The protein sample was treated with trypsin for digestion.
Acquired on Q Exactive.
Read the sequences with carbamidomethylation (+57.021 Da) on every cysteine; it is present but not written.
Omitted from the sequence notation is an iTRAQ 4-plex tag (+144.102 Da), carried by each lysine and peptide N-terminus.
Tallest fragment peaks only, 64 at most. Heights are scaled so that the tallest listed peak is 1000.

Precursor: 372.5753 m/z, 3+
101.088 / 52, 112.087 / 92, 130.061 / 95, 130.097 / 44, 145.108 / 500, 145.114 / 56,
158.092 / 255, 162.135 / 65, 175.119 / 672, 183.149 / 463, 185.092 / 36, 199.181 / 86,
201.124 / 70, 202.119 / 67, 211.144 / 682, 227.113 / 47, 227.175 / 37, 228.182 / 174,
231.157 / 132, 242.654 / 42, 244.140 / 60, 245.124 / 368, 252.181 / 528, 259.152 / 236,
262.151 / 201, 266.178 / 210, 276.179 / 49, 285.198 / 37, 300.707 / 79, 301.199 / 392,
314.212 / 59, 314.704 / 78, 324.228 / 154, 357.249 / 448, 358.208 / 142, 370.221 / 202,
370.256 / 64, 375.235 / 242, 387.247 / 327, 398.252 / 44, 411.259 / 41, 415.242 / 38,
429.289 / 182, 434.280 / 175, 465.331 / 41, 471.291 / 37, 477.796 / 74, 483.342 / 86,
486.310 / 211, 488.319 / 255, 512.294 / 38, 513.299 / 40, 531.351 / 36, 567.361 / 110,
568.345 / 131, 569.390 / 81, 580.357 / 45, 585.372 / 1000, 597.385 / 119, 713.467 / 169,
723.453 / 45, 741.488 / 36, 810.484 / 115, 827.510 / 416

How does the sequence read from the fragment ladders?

Precursor at m/z 372.5753 and 3+, hence neutral mass 1114.704 Da.

y-ion ladder, read starting at the C-terminus, from H2O plus a proton (19.018):
y1 175.119: +156.101 = R
y2 262.151: +87.032 = S
y3 375.235: +113.084 = L/I
y4 488.319: +113.084 = L/I
y5 585.372: +97.053 = P
Taking the last y ion from MH+ leaves 530.34 = a gap consistent with K(+144.10) + N, after taking off the terminal +144.10

Take a proton (1.007) as the start and read the b series from the N-terminus:
b1 259.152: +258.145 = N with the terminal +144.10
b2 531.351: +272.199 = K(+144.10)
b4 741.488: +210.137 = a gap consistent with L/I + P
Taking water and the last b ion from MH+ leaves 356.21 = an unresolved gap

With a calculated mass of 1114.707 Da, NKPLISR is the matched peptide. Note that the steps do not separate L from I.

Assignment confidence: 99%
Peaks accounted for:
imm. R-NH3	112.087
cleaved tag	145.108
y1-NH3	158.092
y1	175.119
a1	231.157
y2-H2O	244.140
y2-NH3	245.124
b1	259.152
y2	262.151
b2^2	266.178
b3^2	314.704
int(PLI)	324.228
y3-NH3	358.208
y3	375.235
int(PLIS)	411.259
y6^2	429.289
y4-NH3	471.291
int(KPL)	483.342
y4	488.319
b2	531.351
y5-H2O	567.361
y5-NH3	568.345
y5	585.372
b4	741.488